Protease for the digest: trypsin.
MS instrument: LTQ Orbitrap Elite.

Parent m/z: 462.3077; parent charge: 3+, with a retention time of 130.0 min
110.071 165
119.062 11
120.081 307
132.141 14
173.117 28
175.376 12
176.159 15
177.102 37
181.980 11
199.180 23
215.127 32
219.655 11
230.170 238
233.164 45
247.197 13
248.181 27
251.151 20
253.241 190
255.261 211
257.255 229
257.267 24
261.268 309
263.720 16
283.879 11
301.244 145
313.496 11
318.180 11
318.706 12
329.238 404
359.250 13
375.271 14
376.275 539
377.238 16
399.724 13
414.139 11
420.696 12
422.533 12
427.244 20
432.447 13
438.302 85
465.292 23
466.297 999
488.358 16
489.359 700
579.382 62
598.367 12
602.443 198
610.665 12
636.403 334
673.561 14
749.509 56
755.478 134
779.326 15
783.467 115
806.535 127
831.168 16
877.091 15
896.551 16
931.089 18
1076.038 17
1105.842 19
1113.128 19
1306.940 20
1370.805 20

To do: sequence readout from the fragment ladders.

The precursor m/z of 462.3077 at charge 3+ translates to a neutral mass of 1383.901 Da.

We read the y series from the C-terminus, starting from water plus a proton (19.018):
y1 376.275: +357.257 = K(+229.16)
y2 489.359: +113.084 = L/I
y3 602.443: +113.084 = L/I
y4 749.509: +147.066 = F
y5 806.535: +57.026 = G
MH+ minus the last y ion: 578.37 = an unassigned stretch

b ladder (N-terminus first), start = proton (1.007):
b1 329.238: +328.231 = V with the terminal +229.16
b2 466.297: +137.059 = H
b3 579.382: +113.085 = L/I
b4 636.403: +57.021 = G
b5 783.467: +147.064 = F
b6 896.551: +113.084 = L/I
Last b ion to MH+ minus water: 470.35 = a gap (could be K(+229.16) + L/I, in either order)

Assigned peptide (tmt)-VHLGFIIK(tmt), theoretical mass 1383.901 Da. Caveat: nothing in these steps tells L from I.

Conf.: 99%
Annotated peaks: 376.275 y1, 489.359 y2, 602.443 y3, 749.509 y4, 806.535 y5, 329.238 b1, 466.297 b2, 579.382 b3, 636.403 b4, 318.706 b4^2+, 783.467 b5, 896.551 b6, 359.250 y1-NH3, 301.244 a1, 438.302 a2, 755.478 a5, 251.151 internal HL, 318.180 internal LGF, 110.071 imm. H, 120.081 imm. F, 230.170 whole tag